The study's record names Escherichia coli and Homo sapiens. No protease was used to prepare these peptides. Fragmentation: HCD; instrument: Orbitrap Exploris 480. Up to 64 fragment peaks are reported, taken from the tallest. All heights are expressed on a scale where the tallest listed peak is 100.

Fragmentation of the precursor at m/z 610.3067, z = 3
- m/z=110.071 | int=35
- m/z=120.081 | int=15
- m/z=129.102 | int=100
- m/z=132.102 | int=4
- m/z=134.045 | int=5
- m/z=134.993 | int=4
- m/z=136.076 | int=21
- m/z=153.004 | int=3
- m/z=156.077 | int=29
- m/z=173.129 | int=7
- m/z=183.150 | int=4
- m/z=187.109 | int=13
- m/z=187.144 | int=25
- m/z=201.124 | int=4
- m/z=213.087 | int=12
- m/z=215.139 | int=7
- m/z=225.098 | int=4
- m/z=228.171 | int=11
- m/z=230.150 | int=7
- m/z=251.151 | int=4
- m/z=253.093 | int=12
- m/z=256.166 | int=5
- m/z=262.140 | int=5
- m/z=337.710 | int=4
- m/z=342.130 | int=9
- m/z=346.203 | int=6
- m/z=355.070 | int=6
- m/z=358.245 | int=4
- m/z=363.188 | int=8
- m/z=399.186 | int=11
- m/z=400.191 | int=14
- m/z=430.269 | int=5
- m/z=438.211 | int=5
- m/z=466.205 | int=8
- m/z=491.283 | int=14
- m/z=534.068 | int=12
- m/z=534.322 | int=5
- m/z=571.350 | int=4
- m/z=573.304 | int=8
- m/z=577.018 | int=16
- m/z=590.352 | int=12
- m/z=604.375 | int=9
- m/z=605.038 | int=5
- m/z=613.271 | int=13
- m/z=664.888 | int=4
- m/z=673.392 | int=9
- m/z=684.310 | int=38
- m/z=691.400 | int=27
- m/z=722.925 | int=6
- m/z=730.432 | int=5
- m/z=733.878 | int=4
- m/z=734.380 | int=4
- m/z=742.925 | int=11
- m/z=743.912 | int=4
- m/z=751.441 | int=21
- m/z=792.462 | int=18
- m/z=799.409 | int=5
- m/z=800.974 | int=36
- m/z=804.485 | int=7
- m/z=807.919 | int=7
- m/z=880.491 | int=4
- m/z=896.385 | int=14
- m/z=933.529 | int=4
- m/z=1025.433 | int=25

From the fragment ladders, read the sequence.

The neutral mass of the precursor (m/z 610.3067, 3+) is 1827.898 Da.

y series, read from the C-terminus, beginning at water plus a proton (19.018):
y1 134.045: +115.027 = D
y2 262.140: +128.095 = K
y3 363.188: +101.048 = T
y4 491.283: +128.095 = K
y5 590.352: +99.069 = V
y6 691.400: +101.048 = T
y7 804.485: +113.085 = L/I
y8 933.529: +129.044 = E
From the last y ion to the intact peptide (MH+): 895.38 = an unread stretch

From a start of one proton (1.007), the b ions read from the N-terminal end:
b(n) 466.205: +465.198 = an unread stretch
b(n) 613.271: +147.066 = F
b(n) 684.310: +71.039 = A
b(n) 896.385: +212.075 = a gap that could be D + P
b(n) 1025.433: +129.048 = E

Sequence with mass gaps: (465.198 Da)FA(212.075 Da)ELTVKTKD. L = Leu or Ile.

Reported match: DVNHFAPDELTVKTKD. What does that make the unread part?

DVNH weighs 465.197, for the gap of 465.198.
PD weighs 212.080, for the gap of 212.075.
The whole peptide comes to 1827.900 Da, against 1827.898 measured.

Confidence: 99%
Fragment annotation: H immonium 110.07; F immonium 120.08; y1 134.05; a2 187.11; y2 262.14; internal-PDE 342.13; y6^2 346.20; internal-KTK 358.25; y3 363.19; internal-TVKT 430.27; a4 438.21; b4 466.21; y4 491.28; y10^2 573.30; y5 590.35; b5 613.27; y6-18 673.39; b6 684.31; y6 691.40; y7 804.49; y14^2 807.92; b8 896.39; y8 933.53; b9 1025.43